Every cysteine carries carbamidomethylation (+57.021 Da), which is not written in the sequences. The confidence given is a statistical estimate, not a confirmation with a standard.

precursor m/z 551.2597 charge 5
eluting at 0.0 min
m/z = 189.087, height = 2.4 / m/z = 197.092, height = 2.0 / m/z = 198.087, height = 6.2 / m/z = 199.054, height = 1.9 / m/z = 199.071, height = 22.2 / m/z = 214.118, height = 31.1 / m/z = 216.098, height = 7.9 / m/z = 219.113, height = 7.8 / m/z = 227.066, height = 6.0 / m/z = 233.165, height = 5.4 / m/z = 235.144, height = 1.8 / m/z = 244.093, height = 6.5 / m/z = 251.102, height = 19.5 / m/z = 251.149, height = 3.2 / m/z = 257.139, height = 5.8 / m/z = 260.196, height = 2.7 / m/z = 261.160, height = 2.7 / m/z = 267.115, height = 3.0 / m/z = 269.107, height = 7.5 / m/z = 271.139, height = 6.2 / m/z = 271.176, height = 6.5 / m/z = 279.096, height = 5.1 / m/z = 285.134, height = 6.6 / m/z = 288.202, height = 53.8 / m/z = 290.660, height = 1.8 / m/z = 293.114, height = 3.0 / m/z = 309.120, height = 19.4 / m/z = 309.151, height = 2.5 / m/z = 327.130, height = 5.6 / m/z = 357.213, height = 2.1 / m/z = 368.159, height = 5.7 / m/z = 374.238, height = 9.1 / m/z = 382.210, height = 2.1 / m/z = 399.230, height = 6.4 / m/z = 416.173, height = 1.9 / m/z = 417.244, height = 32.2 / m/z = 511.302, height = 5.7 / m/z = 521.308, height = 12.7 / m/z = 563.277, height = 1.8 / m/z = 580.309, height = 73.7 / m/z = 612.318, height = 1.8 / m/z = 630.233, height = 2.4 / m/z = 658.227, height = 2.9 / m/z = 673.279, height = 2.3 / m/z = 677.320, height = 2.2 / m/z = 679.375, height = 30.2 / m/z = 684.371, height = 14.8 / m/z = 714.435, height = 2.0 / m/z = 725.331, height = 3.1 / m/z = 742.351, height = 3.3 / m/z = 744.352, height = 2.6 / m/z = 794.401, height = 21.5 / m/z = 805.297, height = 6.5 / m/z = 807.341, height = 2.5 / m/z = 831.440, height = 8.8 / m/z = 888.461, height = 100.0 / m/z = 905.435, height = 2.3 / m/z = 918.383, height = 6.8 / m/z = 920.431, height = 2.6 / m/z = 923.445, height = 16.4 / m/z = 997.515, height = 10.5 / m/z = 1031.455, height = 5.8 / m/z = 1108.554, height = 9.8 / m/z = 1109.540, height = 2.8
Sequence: ESQDYMHFLLHNEGKEDVYEIR
Confidence: good, 90%
Alternative assignments: none found
Mods: none
Formula: C121H178N32O40S
Calculated mass: 2751.2599 Da
Precursor error: +0.8 ppm
Matched intensity: 57%
Backbone bonds with an ion: 7 of 21
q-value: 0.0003
Protein match: Fumarate reductase flavoprotein subunit (frdA, O06913)
Fragment matches:
m/z = 189.087, height = 2.4, ion = a2 / m/z = 197.092, height = 2.0, ion = n/a / m/z = 198.087, height = 6.2, ion = int. SQ-18 / m/z = 199.054, height = 1.9, ion = n/a / m/z = 199.071, height = 22.2, ion = b2-18 / m/z = 214.118, height = 31.1, ion = n/a / m/z = 216.098, height = 7.9, ion = int. SQ / m/z = 219.113, height = 7.8, ion = n/a / m/z = 227.066, height = 6.0, ion = n/a / m/z = 233.165, height = 5.4, ion = int. FL-28 / m/z = 235.144, height = 1.8, ion = n/a / m/z = 244.093, height = 6.5, ion = int. QD / m/z = 251.102, height = 19.5, ion = int. DY-28 / m/z = 251.149, height = 3.2, ion = int. LH / m/z = 257.139, height = 5.8, ion = int. HF-28 / m/z = 260.196, height = 2.7, ion = n/a / m/z = 261.160, height = 2.7, ion = int. FL / m/z = 267.115, height = 3.0, ion = n/a / m/z = 269.107, height = 7.5, ion = int. MH / m/z = 271.139, height = 6.2, ion = n/a / m/z = 271.176, height = 6.5, ion = y2-17 / m/z = 279.096, height = 5.1, ion = int. DY / m/z = 285.134, height = 6.6, ion = int. HF / m/z = 288.202, height = 53.8, ion = y2 / m/z = 290.660, height = 1.8, ion = y4(2+) / m/z = 293.114, height = 3.0, ion = int. YE / m/z = 309.120, height = 19.4, ion = n/a / m/z = 309.151, height = 2.5, ion = n/a / m/z = 327.130, height = 5.6, ion = b3-18 / m/z = 357.213, height = 2.1, ion = n/a / m/z = 368.159, height = 5.7, ion = n/a / m/z = 374.238, height = 9.1, ion = int. FLL / m/z = 382.210, height = 2.1, ion = n/a / m/z = 399.230, height = 6.4, ion = y3-18 / m/z = 416.173, height = 1.9, ion = int. MHF / m/z = 417.244, height = 32.2, ion = y3 / m/z = 511.302, height = 5.7, ion = int. HFLL / m/z = 521.308, height = 12.7, ion = n/a / m/z = 563.277, height = 1.8, ion = y4-17 / m/z = 580.309, height = 73.7, ion = y4 / m/z = 612.318, height = 1.8, ion = n/a / m/z = 630.233, height = 2.4, ion = n/a / m/z = 658.227, height = 2.9, ion = n/a / m/z = 673.279, height = 2.3, ion = n/a / m/z = 677.320, height = 2.2, ion = n/a / m/z = 679.375, height = 30.2, ion = y5 / m/z = 684.371, height = 14.8, ion = n/a / m/z = 714.435, height = 2.0, ion = n/a / m/z = 725.331, height = 3.1, ion = n/a / m/z = 742.351, height = 3.3, ion = n/a / m/z = 744.352, height = 2.6, ion = n/a / m/z = 794.401, height = 21.5, ion = y6 / m/z = 805.297, height = 6.5, ion = n/a / m/z = 807.341, height = 2.5, ion = n/a / m/z = 831.440, height = 8.8, ion = n/a / m/z = 888.461, height = 100.0, ion = n/a / m/z = 905.435, height = 2.3, ion = y7-18 / m/z = 918.383, height = 6.8, ion = n/a / m/z = 920.431, height = 2.6, ion = n/a / m/z = 923.445, height = 16.4, ion = y7 / m/z = 997.515, height = 10.5, ion = n/a / m/z = 1031.455, height = 5.8, ion = n/a / m/z = 1108.554, height = 9.8, ion = y9 / m/z = 1109.540, height = 2.8, ion = y9 isotope

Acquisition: The sample: organism: Helicobacter pylori. Digestion enzyme: trypsin.